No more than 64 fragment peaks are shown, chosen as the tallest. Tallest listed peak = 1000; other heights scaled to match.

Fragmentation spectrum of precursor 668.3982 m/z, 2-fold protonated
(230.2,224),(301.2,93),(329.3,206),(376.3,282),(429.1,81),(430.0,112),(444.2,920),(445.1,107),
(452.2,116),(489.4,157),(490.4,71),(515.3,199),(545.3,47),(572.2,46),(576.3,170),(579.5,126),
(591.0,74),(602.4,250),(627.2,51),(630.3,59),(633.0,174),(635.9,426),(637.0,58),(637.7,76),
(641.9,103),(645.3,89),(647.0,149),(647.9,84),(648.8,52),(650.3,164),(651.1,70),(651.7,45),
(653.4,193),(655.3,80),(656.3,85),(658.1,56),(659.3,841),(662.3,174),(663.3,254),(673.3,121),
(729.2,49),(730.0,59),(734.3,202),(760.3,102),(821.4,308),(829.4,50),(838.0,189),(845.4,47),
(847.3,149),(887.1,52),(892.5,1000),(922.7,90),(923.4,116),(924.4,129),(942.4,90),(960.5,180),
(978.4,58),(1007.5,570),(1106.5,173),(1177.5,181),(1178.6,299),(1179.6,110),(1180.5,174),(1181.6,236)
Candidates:
#1 (+229.16)-VN(+0.98)ASASSLK(+229.16) (99%)
Mods: a TMT 6/10/11-plex tag on the N-terminus, deamidation on N2 and a TMT 6/10/11-plex tag on K9
Chemical formula: C52[13C]8H104N12[15N]2O19
Monoisotopic mass: 1334.7811 Da
Explained intensity: 58%
Source protein: Fascin (Fscn1, Q61553)
Observed mass: 1334.782 Da
Residues whose order the peaks leave open: none
Ion assignments: 892.5 = y7; 444.2 = b2; 659.3 = precursor-H2O(2+); 1007.5 = y8; 821.4 = y6; 376.3 = y1; 663.3 = y4; 602.4 = b4; 329.3 = b1; 734.3 = y5; 515.3 = b3; 960.5 = b8; 576.3 = y3; 489.4 = y2; 847.3 = b7; 673.3 = b5; 445.1 = b2 13C; 760.3 = b6; 301.2 = a1; 942.4 = b8-H2O; 645.3 = a5 or y4-H2O; 656.3 = b5-NH3; 655.3 = b5-H2O; 829.4 = b7-H2O

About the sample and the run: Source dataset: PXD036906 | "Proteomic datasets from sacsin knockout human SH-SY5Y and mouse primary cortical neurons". Sample from Mus musculus. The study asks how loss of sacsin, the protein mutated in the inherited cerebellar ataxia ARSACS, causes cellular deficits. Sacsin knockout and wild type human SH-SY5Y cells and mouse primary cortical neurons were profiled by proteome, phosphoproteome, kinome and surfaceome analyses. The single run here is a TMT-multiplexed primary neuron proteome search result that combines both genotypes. The proteins had been digested by trypsin. MS2 fragmentation method: CID. Expect fragment mass errors of up to 0.5 m/z.